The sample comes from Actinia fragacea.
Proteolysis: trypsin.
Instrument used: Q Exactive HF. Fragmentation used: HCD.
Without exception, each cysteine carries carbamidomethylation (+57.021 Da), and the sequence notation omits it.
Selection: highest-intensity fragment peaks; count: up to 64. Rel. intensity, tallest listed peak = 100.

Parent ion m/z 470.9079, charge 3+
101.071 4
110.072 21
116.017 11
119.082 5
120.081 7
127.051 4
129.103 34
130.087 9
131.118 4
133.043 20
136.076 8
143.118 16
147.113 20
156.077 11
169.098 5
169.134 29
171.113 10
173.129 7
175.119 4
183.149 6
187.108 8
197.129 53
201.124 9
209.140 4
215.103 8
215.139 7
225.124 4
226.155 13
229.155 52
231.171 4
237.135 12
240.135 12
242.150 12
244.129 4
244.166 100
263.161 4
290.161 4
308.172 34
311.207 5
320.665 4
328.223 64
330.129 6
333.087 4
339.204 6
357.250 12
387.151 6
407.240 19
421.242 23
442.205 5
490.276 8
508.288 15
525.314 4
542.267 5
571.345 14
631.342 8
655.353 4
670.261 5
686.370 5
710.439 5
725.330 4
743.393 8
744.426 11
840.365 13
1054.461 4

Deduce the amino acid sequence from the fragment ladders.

The neutral mass is 1409.702 Da for the 3+ precursor at m/z 470.9079.

y series (read from the C-terminus; start 19.018, water plus a proton):
y1 147.113: +128.095 = K
y2 244.166: +97.053 = P
y3 357.250: +113.084 = L/I
y5 571.345: +214.095 = a gap that could be D + V
y6 686.370: +115.025 = D
y7 743.393: +57.023 = G
Remainder from the last y ion to MH+: 667.32 = a gap, left open

b ladder, starting at 1.007 for a proton, read from the N-terminus:
b2 171.113: +170.106 = a gap that could be A + V, or G + L/I
b3 308.172: +137.059 = H
b4 407.240: +99.068 = V
b5 508.288: +101.048 = T
b 840.365: +332.077 = a gap, left open
b 1054.461: +214.096 = a gap that could be D + V
The gap from the last b ion to the whole peptide (MH+, less water) is 338.24, which corresponds to a gap, left open

The complement of y 743.393 lies 160.04 from b 508.288: C(+57.02)

Reading, N- to C-terminus: {170.106}HVTCGD{214.096}LPK (unresolved stretches are given as masses). Leu and Ile weigh the same, so both are written L.

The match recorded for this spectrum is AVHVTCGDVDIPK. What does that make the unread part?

- AV: calculated 170.106, observed 170.106
- VD: calculated 214.095, observed 214.096
Peptide mass: 1409.697 Da (calculated).

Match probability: 0.99
Explained peaks: 147.113 is y1, 244.166 is y2, 357.250 is y3, 571.345 is y5, 686.370 is y6, 743.393 is y7, 171.113 is b2, 308.172 is b3, 407.240 is b4, 508.288 is b5, 840.365 is b8, 1054.461 is b10, 129.103 is y1-H2O, 130.087 is y1-NH3, 226.155 is y2-H2O, 290.161 is b3-H2O, 490.276 is b5-H2O, 143.118 is a2, 330.129 is DVD internal, 333.087 is CGD internal, 387.151 is GDVD internal, 110.072 is imm. H, 133.043 is imm. C(cam)